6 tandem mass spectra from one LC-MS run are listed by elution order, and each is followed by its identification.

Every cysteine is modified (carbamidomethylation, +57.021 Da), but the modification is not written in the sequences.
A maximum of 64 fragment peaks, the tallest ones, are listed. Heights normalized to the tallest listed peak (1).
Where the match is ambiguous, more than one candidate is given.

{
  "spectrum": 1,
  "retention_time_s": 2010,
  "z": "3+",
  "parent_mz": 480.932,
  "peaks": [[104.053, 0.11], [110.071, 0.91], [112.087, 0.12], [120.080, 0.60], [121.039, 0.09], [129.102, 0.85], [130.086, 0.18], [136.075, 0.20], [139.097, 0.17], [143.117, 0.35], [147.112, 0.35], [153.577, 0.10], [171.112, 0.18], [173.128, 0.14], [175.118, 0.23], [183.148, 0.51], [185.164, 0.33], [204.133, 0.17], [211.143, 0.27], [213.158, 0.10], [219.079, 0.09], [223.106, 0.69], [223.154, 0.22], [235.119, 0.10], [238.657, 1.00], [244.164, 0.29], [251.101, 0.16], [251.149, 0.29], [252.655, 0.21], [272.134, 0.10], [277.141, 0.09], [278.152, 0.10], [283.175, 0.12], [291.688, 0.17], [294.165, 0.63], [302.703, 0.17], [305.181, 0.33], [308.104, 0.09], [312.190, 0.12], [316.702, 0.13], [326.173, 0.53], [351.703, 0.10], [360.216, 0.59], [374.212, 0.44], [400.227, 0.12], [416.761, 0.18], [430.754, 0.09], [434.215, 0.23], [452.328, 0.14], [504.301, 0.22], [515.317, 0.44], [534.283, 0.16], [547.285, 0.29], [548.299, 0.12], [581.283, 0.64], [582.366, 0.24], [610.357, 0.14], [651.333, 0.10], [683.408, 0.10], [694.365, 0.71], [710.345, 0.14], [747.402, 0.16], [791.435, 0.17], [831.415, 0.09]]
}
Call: DRKPIHLFCVR (confident)
Peak identities:
m/z 175.118: y1
m/z 434.215: y3
m/z 581.283: y4
m/z 694.365: y5
m/z 831.415: y6
m/z 272.134: b2
m/z 400.227: b3
m/z 610.357: b5
m/z 374.212: b6++
m/z 430.754: b7++
m/z 504.301: b8++
m/z 582.366: a5
m/z 110.071: Imm-H
m/z 112.087: Imm-R-NH3
m/z 120.080: Imm-F

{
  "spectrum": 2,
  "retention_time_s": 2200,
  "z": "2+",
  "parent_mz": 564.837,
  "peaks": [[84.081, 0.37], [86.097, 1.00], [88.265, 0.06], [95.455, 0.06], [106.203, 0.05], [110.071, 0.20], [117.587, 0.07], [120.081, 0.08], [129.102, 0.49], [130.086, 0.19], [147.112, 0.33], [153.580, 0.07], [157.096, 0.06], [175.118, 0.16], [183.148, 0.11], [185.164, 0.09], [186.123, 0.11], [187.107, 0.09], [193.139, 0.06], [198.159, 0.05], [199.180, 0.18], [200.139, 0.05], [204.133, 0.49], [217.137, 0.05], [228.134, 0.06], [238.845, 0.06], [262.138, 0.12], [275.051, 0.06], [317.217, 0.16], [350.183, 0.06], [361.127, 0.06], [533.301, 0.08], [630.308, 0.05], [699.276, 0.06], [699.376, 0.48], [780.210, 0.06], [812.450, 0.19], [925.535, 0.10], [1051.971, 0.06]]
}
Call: LRQVSDILGK (fairly confident)
Peak identities:
m/z 147.112: y1
m/z 204.133: y2
m/z 317.217: y3
m/z 699.376: b6
m/z 812.450: b7
m/z 925.535: b8
m/z 129.102: y1-H2O
m/z 130.086: y1-NH3
m/z 186.123: y2-H2O
m/z 187.107: y2-NH3
m/z 200.139: int. QV-CO
m/z 228.134: int. QV
m/z 84.081: Imm-K-NH3
m/z 86.097: Imm-L/I

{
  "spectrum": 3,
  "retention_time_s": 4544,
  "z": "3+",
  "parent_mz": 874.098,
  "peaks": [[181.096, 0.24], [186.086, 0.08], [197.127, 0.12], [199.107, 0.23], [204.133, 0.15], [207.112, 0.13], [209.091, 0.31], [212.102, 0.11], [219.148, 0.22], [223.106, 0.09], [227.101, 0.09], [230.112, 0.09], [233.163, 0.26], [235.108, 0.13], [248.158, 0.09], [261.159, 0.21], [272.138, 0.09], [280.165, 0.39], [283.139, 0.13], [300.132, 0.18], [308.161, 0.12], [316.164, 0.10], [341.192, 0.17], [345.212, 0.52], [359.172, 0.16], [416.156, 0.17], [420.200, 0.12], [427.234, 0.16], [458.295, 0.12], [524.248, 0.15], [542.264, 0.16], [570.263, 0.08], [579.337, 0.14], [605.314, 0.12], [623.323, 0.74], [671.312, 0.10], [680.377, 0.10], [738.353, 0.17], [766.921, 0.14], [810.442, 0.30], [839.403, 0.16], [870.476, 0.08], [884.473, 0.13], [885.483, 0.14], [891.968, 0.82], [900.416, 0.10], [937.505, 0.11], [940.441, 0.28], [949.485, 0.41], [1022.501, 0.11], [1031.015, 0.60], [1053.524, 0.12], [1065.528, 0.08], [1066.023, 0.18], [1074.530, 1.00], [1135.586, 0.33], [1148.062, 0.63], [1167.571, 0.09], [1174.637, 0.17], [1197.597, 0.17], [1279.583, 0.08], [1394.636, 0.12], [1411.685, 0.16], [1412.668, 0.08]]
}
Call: EPVFSYDYSIQRPTWATPHGLR (confident)
Peak identities:
m/z 579.337: y5
m/z 680.377: y6
m/z 937.505: y8
m/z 1135.586: y10
m/z 766.921: y13++
m/z 810.442: y14++
m/z 891.968: y15++
m/z 949.485: y16++
m/z 1031.015: y17++
m/z 1074.530: y18++
m/z 1148.062: y19++
m/z 1197.597: y20++
m/z 227.101: b2
m/z 1022.501: y17-NH3++
m/z 1065.528: y18-H2O++
m/z 1066.023: y18-NH3++
m/z 209.091: b2-H2O
m/z 308.161: b3-H2O
m/z 542.264: b5-H2O
m/z 199.107: a2
m/z 197.127: int. PV
m/z 207.112: int. FS-CO
m/z 235.108: int. FS
m/z 359.172: int. TWA

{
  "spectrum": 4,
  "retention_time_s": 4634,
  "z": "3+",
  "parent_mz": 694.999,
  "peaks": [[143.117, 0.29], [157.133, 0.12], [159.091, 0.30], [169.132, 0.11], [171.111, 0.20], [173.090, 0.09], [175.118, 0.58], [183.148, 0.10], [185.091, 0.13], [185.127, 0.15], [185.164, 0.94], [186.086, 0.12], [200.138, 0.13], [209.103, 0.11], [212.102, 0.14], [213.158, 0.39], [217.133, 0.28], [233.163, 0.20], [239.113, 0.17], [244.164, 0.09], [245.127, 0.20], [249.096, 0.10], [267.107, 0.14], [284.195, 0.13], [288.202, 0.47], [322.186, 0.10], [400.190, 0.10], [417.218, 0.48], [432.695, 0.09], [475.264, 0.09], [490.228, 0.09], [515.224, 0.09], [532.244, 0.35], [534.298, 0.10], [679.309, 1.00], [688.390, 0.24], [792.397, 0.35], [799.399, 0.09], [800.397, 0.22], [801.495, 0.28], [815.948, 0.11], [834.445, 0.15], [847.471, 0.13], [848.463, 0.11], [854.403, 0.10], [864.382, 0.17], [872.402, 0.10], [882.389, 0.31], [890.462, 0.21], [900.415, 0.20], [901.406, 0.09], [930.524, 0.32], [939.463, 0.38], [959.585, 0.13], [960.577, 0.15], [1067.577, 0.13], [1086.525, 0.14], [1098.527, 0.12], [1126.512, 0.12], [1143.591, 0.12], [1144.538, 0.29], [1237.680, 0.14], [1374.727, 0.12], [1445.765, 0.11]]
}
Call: EPVRDESSPFFLFDNQR (confident)
Peak identities:
m/z 175.118: y1
m/z 417.218: y3
m/z 532.244: y4
m/z 679.309: y5
m/z 792.397: y6
m/z 939.463: y7
m/z 1086.525: y8
m/z 900.415: b8
m/z 1144.538: b10
m/z 400.190: y3-NH3
m/z 515.224: y4-NH3
m/z 882.389: b8-H2O
m/z 490.228: b9-H2O++
m/z 1126.512: b10-H2O
m/z 872.402: a8

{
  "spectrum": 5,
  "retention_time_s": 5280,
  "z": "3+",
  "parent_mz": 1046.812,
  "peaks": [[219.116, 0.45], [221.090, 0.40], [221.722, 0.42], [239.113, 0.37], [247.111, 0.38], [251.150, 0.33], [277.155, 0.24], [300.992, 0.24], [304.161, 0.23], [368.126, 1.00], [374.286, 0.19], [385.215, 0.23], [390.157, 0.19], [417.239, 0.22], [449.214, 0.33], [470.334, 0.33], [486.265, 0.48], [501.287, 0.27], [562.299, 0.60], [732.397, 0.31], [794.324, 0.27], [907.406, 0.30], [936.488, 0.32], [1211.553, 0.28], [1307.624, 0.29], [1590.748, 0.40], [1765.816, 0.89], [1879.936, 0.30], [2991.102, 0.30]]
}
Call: GYM(ox)VSEEPDVHLPLALCCDGFFVTHTK (fairly confident)
Peak identities:
m/z 385.215: y3
m/z 486.265: y4
m/z 732.397: y6
m/z 936.488: y8
m/z 1211.553: y10
m/z 1765.816: y15
m/z 221.090: b2
m/z 368.126: b3
m/z 449.214: int. PDVH
m/z 562.299: int. PDVHL

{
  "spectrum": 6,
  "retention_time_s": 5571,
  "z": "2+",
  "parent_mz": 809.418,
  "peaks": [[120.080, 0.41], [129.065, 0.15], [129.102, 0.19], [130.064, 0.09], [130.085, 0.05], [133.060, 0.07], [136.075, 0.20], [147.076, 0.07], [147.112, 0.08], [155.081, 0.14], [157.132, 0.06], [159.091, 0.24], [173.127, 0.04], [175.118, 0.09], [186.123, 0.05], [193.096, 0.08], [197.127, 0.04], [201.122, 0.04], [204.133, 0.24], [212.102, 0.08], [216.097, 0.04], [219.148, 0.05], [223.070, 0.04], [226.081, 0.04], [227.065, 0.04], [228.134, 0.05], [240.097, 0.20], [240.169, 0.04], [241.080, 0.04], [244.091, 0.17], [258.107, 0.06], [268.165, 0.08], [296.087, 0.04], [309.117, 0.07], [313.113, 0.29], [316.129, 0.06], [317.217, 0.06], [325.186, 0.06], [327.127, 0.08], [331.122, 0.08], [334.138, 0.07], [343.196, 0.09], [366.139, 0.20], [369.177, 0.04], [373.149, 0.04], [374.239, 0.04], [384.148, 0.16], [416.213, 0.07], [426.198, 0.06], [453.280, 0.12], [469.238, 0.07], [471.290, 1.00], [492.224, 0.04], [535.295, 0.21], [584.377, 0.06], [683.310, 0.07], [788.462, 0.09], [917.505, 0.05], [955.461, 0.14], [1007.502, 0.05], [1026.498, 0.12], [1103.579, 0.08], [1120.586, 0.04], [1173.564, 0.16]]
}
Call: EQSGIWEGFIPGIGK (confident)
Peak identities:
m/z 147.112: y1
m/z 204.133: y2
m/z 317.217: y3
m/z 374.239: y4
m/z 471.290: y5
m/z 584.377: y6
m/z 788.462: y8
m/z 917.505: y9
m/z 1103.579: y10
m/z 258.107: b2
m/z 129.102: y1-H2O
m/z 130.085: y1-NH3
m/z 186.123: y2-H2O
m/z 240.097: b2-H2O
m/z 241.080: b2-NH3
m/z 327.127: b3-H2O
m/z 384.148: b4-H2O
m/z 683.310: b6-H2O
m/z 155.081: int. PG
m/z 216.097: int. QS
m/z 228.134: int. GIG
m/z 268.165: int. IPG
m/z 316.129: int. WE
m/z 325.186: int. PGIG
m/z 334.138: int. EGF
m/z 373.149: int. WEG
m/z 120.080: Imm-F
m/z 159.091: Imm-W
Probable co-eluting peptide: DQSIFAGTFDGGVFR/2 at m/z 808.89, with y1 175.118, b2 244.091, b3 331.122, y5 535.295, y9 955.461, y10 1026.498, y11 1173.564

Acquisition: Source organism: Nitrospira moscoviensis. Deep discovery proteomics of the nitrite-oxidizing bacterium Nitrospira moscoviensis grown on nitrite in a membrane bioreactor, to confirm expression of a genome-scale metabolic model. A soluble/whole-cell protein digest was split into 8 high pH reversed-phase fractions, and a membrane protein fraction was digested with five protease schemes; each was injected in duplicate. The sample: run type: fraction series; strain: M-1; genome: NZ_CP011801.1; material: cells; medium: NOB mineral salts medium with nitrite; setting: membrane bioreactor, steady state; extract: soluble protein fraction, high pH reversed-phase fractionated; fraction: high pH fraction 6. The digesting enzyme was trypsin. Measurements were performed with Q Exactive as the instrument.